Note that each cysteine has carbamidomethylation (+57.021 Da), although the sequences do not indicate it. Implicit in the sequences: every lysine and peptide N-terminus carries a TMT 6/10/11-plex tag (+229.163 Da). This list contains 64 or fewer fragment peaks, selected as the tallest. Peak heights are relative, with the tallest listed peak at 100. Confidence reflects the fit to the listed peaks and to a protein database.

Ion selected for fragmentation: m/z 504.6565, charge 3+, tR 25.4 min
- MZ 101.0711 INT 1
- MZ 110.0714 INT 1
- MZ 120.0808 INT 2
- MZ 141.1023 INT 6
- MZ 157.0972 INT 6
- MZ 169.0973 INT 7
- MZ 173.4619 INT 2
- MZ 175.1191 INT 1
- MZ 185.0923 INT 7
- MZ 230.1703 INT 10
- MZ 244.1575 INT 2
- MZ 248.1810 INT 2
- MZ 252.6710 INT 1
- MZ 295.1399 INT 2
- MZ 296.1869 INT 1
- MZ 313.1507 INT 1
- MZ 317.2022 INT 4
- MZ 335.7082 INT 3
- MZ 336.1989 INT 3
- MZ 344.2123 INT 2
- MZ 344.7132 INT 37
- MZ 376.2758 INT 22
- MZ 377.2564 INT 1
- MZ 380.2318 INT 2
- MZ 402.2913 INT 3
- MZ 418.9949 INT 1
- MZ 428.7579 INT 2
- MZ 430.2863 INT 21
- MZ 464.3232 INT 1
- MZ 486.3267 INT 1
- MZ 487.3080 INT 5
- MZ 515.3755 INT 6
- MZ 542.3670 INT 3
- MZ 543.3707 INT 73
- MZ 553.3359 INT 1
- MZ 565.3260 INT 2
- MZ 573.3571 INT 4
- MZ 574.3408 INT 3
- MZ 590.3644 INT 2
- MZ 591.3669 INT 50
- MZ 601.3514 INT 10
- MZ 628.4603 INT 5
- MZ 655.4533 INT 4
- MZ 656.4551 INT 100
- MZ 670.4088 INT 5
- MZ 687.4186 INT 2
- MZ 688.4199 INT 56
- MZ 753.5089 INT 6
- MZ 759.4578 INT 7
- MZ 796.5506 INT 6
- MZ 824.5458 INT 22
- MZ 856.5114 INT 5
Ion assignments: 376.2758 (y1), 252.6710 (y2++), 591.3669 (y3), 296.1869 (y3++), 688.4199 (y4), 344.7132 (y4++), 759.4578 (y5), 380.2318 (y5++), 856.5114 (y6), 428.7579 (y6++), 317.2022 (b1), 430.2863 (b2), 543.3707 (b3), 656.4551 (b4), 753.5089 (b5), 824.5458 (b6), 486.3267 (y2-H2O), 487.3080 (y2-NH3), 244.1575 (y2-NH3++), 573.3571 (y3-H2O), 574.3408 (y3-NH3), 670.4088 (y4-H2O), 335.7082 (y4-H2O++), 336.1989 (y4-NH3++), 402.2913 (a2), 515.3755 (a3), 628.4603 (a4), 796.5506 (a6), 141.1023 (int PA-CO), 157.0972 (int PS-CO), 169.0973 (int PA), 185.0923 (int PS), 295.1399 (int PSQ-H2O), 313.1507 (int PSQ), 101.0711 (Imm-Q), 230.1703 (cleaved tag)
Suggested sequence: SLLLPAPSQK - firm
Molecular formula: C64[13C]8H124N14[15N]2O18
Precursor error: -0.8 ppm
Intensity explained: 93%
Bond coverage: 9 of 9
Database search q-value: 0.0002
Source protein: Golgi-associated RAB2 interactor protein 5B (GARIN5B, Q8N5Q1)
Protein positions: 529-538
Organism: Homo sapiens
Precursor neutral mass: 1510.948 Da

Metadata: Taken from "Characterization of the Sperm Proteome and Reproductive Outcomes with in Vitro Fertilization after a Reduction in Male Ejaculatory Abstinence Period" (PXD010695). Sampled organism(s): Homo sapiens. Sample details: material: sperm from semen; clinical group: normal. The protease here was trypsin. MS instrument: Orbitrap Fusion | fragmentation: HCD.